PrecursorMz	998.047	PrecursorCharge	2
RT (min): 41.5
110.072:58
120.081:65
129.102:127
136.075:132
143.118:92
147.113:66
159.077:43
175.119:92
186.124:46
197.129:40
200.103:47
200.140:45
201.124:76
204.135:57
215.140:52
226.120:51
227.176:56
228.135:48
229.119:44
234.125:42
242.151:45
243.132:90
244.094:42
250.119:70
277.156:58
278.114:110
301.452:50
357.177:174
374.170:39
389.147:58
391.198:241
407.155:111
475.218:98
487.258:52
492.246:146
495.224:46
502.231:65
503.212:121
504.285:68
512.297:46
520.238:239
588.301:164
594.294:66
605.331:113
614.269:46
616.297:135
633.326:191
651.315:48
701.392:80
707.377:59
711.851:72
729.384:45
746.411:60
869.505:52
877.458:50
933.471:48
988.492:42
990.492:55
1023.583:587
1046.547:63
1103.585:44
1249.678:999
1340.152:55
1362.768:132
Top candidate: LENYLIPEPGPNE(cam)VLLK
Estimated probability: 65%
Close rivals: another sequence or form [35%]
Measured neutral mass: 1994.079 Da
Labelled peaks:
y1-18	129.10
Imm-Y	136.08
y1	147.11
a2	215.14
internal-LI	227.18
b2	243.13
internal-EN	244.09
internal-NY-28	250.12
internal-YL	277.16
internal-NY	278.11
b3	357.18
internal-ENY-18	389.15
internal-NYL	391.20
internal-ENY	407.16
a4	492.25
b4-18	502.23
b4-17	503.21
internal-NYLI	504.29
y9^2	512.30
b4	520.24
a5	605.33
b5-17	616.30
b5	633.33
b6-17	729.38
b6	746.41
y7	869.51
y9	1023.58
y11	1249.68
y12	1362.77

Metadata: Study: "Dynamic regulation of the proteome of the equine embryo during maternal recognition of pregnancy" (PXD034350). Sample origin: Equus caballus. Recorded for this sample: material: embryo (conceptus). Digestion enzyme: trypsin. Instrument: Q Exactive HF (fragmentation by HCD).